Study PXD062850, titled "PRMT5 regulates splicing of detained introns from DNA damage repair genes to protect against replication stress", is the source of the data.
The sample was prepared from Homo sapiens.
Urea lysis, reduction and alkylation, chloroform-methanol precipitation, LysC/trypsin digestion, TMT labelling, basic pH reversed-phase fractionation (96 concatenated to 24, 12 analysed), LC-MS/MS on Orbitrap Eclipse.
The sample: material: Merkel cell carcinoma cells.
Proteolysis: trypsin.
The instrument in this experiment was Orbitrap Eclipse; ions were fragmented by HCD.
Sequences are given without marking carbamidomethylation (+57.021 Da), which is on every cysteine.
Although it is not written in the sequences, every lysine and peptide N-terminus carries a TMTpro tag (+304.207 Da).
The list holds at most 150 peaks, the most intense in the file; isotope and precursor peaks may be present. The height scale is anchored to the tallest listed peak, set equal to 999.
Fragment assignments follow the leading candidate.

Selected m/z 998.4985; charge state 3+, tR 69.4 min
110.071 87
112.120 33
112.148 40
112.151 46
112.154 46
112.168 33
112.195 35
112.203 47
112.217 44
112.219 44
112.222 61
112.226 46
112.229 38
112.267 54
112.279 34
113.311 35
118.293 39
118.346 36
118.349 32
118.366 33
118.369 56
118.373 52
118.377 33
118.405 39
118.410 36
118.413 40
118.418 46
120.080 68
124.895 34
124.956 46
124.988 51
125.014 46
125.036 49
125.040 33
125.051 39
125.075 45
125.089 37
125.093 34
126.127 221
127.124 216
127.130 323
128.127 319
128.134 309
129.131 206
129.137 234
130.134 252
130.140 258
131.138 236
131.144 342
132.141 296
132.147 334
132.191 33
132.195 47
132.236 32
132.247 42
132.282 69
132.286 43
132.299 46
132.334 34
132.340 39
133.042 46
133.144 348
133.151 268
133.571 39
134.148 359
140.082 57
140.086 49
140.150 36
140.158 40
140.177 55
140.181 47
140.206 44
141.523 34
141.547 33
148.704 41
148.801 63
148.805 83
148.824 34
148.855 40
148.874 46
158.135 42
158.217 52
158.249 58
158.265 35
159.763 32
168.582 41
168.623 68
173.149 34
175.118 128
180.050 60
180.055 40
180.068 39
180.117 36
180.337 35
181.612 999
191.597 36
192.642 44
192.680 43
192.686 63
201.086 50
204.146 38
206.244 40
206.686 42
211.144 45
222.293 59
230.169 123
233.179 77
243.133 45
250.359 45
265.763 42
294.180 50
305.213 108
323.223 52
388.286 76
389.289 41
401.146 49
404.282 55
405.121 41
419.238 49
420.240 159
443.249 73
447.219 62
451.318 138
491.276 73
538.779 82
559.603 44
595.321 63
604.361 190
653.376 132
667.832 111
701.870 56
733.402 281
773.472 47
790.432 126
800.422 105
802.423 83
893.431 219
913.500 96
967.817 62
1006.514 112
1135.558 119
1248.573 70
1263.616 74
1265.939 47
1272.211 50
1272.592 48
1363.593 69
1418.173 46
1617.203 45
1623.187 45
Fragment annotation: 451.318 = y1 +K, 653.376 = y3 +SD, 790.432 = y4 +H, 420.240 = b1 +D, 491.276 = b2 +A, 604.361 = b3 +L, 733.402 = b4 +E, 893.431 = b5 +C, 1006.514 = b6 +L, 1135.558 = b7 +E, 1263.616 = b8 +Q, 110.071 = Imm-H, 133.042 = Imm-C(cam), 305.213 = whole tag, 126.127 = reporter, 127.124 = reporter, 127.130 = reporter, 128.127 = reporter, 128.134 = reporter, 129.131 = reporter, 129.137 = reporter, 130.134 = reporter, 130.140 = reporter, 131.138 = reporter, 131.144 = reporter, 132.141 = reporter, 132.147 = reporter, 133.144 = reporter, 133.151 = reporter, 134.148 = reporter
Likeliest peptide: DALECLEQAEEIIQQEHSDK
Confidence: firm
Other contenders: none found
PTMs: only the fixed ones | Molecular formula: C114[13C]14H207N29[15N]4O46S | Calculated mass: 2992.4945 Da | Error: -6.9 ppm | Share of listed intensity explained: 48% | Protein match: Interferon-induced protein with tetratricopeptide repeats 5 (IFIT5, Q13325) | Organism: Homo sapiens | Stretches of unproven order: A9-E16, S18-D19